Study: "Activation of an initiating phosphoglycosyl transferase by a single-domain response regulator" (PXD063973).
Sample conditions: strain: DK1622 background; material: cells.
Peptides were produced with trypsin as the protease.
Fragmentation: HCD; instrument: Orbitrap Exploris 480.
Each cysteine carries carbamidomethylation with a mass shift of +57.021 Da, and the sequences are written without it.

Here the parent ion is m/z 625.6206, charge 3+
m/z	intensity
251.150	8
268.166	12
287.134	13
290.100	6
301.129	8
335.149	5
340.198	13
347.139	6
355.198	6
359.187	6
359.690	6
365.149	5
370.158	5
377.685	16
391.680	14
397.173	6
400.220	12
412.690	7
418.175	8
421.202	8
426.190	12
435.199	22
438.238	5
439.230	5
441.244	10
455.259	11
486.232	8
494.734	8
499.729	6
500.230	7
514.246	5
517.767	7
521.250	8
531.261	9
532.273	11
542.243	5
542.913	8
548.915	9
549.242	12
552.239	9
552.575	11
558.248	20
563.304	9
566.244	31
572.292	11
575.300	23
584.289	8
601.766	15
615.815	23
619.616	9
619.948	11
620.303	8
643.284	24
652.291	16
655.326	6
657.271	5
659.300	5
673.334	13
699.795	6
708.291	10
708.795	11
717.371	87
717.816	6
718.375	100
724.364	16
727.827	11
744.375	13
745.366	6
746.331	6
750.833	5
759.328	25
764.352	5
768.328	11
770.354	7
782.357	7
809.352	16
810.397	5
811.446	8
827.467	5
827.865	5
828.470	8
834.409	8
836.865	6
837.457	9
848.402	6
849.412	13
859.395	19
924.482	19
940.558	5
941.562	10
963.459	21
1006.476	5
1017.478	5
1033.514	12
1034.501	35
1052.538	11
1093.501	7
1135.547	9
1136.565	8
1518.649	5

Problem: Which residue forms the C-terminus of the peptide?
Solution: That is alanine (A).

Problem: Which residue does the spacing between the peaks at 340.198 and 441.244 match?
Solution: Difference 101.046, in line with threonine (T) (residue mass 101.048).

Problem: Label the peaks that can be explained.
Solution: y3 (340.20), int(MTH) (370.16), b7++ (391.68), b4 (421.20), b8-H2O++ (426.19), b8++ (435.20), y4 (441.24), y9-H2O++ (494.73), b9-H2O++ (499.73), b9-H2O++ isotope (500.23), b10++ (566.24), y5 (572.29), b11++ (601.77), p-H2O+++ (619.62), p-NH3+++ (619.95), b12-H2O++ (643.28), b12++ (652.29), y6-H2O (655.33), y12++ (659.30), y6 (673.33), b13-H2O++ (708.80), b13++ (717.82), y13++ (727.83), y7 (744.38), b14-H2O++ (759.33), b7-H2O (764.35), b14++ (768.33), b7 (782.36), y14++ (809.35), b15-H2O++ (827.87), b15++ (836.87), y8 (859.40), y9 (1006.48), y10 (1093.50)

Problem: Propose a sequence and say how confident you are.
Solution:
  GSIYHSHSFDATMTHIA	confident

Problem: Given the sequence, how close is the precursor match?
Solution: Calculated m/z 625.6212 implies an error of -0.9 ppm.

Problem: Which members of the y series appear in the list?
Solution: y3, y4, y5, y6, y7, y8, y9, y10, y12, y13 and y14.

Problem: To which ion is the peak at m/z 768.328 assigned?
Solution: The m/z 768.328 peak is b14++, meaning the first 14 residues (GSIYHSHSFDATMT), charge 2+.

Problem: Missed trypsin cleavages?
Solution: Count: 0.